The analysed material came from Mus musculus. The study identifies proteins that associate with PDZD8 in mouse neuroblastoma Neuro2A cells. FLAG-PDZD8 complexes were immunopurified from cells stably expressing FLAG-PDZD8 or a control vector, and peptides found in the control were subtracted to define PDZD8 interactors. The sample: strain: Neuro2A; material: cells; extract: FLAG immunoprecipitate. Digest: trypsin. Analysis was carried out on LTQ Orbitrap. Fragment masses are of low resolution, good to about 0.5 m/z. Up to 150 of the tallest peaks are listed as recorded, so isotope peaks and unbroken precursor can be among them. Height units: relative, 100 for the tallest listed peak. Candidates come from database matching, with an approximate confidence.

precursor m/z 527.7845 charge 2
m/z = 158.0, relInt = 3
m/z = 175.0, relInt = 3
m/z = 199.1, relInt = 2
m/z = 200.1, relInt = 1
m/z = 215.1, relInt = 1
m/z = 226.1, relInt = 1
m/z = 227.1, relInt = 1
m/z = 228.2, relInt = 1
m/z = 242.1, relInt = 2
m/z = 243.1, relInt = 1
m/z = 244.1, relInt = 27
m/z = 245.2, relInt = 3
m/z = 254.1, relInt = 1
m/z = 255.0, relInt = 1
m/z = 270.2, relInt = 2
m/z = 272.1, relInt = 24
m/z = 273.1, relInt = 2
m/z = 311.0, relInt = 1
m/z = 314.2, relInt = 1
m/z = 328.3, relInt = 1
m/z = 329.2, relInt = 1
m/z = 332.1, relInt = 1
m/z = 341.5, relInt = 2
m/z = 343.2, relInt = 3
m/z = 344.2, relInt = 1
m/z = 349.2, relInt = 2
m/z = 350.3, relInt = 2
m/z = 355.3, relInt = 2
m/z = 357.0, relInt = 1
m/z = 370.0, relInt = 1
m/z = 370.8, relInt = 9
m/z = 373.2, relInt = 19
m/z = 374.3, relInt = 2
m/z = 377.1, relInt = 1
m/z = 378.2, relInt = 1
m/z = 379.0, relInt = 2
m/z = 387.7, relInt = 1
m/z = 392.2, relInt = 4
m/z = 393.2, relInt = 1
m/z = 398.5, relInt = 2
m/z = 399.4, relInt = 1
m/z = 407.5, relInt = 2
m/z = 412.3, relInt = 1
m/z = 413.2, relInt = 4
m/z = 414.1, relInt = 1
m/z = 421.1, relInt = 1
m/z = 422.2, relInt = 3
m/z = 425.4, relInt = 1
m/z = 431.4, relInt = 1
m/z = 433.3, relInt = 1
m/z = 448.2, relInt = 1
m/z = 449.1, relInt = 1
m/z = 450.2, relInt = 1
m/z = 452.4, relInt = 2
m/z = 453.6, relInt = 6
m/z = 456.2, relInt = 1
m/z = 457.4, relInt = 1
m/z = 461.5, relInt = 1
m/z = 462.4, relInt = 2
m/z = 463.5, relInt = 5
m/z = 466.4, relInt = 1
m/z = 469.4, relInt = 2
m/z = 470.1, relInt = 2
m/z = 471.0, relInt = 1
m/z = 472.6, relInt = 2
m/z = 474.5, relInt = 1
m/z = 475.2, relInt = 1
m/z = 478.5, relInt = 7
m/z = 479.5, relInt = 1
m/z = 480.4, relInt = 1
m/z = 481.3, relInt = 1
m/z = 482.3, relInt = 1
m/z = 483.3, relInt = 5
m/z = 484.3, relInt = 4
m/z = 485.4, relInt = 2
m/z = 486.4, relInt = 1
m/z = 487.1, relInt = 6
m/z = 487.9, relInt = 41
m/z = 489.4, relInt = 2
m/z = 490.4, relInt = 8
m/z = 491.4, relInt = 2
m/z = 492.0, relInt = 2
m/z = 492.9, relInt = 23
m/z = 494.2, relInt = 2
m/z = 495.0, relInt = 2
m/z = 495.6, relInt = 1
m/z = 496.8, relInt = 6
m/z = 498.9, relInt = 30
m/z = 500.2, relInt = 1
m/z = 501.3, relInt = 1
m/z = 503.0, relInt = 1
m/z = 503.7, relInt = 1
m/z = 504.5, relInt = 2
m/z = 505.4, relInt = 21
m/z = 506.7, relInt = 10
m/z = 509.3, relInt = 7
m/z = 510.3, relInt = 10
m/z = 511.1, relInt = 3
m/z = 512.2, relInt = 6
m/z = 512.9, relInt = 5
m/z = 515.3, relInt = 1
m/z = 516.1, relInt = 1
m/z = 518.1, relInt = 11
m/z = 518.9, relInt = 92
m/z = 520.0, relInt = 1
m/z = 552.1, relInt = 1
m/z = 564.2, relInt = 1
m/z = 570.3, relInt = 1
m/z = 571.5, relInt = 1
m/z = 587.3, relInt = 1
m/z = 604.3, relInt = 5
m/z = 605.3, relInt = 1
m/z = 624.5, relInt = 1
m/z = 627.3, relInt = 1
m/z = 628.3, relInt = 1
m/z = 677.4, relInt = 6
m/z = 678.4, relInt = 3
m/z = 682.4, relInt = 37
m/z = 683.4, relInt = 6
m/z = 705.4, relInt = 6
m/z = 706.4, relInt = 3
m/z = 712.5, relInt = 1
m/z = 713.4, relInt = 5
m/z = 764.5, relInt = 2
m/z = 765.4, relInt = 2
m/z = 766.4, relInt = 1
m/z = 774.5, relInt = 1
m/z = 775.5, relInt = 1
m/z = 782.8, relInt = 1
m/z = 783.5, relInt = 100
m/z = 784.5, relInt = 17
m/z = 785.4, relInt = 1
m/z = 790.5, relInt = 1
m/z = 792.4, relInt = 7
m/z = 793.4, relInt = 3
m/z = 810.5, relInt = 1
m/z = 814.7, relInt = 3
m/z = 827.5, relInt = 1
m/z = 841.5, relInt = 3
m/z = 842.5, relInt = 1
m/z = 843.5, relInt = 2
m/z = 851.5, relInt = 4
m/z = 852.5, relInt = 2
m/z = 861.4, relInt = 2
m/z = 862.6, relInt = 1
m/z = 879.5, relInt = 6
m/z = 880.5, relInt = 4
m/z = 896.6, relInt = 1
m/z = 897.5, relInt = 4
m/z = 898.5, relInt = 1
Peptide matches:
1. [Carbamidomethyl]-TITPQNAPR: 0.55
Fragment matches: 343.2 y3 +APR; 682.4 y6 +PQN; 783.5 y7 +T; 373.2 b3 +[Carbamidomethyl]-TIT; 880.5 b8; 879.5 y8-17; 355.3 b3-18; 244.1 a2; 272.1 y2 or b2; 518.9 precursor-18(2+); 374.3 b3 M+1; 683.4 y6 M+1; 784.5 y7 M+1